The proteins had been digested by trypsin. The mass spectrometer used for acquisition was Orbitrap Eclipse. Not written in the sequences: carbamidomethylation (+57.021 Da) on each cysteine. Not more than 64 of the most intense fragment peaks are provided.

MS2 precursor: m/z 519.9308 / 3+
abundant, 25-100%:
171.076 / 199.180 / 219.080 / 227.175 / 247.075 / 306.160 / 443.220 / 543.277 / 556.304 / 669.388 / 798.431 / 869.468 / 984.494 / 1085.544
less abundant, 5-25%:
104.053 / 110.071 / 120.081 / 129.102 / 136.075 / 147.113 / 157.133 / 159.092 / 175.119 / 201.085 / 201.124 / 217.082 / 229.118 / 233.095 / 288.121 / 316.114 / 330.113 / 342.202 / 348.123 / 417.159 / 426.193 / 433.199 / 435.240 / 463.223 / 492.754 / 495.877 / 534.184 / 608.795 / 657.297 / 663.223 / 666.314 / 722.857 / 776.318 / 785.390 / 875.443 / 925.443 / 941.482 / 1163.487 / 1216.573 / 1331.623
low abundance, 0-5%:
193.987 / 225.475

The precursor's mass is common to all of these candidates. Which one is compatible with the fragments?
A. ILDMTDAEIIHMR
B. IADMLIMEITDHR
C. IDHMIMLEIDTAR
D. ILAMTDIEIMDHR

A

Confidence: 99%
Assignments: 175.119 -> y1 | 306.160 -> y2 | 443.220 -> y3 | 556.304 -> y4 | 669.388 -> y5 | 798.431 -> y6 | 869.468 -> y7 | 435.240 -> y7^2+ | 984.494 -> y8 | 492.754 -> y8^2+ | 1085.544 -> y9 | 543.277 -> y9^2+ | 1216.573 -> y10 | 608.795 -> y10^2+ | 1331.623 -> y11 | 666.314 -> y11^2+ | 722.857 -> y12^2+ | 227.175 -> b2 | 342.202 -> b3 | 426.193 -> y3-17 | 657.297 -> y11-18^2+ | 199.180 -> a2 | 201.124 -> int LD-28 | 217.082 -> int TD | 219.080 -> int DM-28 | 229.118 -> int LD | 233.095 -> int MT | 247.075 -> int DM | 288.121 -> int TDA | 316.114 -> int DAE | 330.113 -> int DMT-18 | 348.123 -> int DMT | 104.053 -> imm. M | 110.071 -> imm. H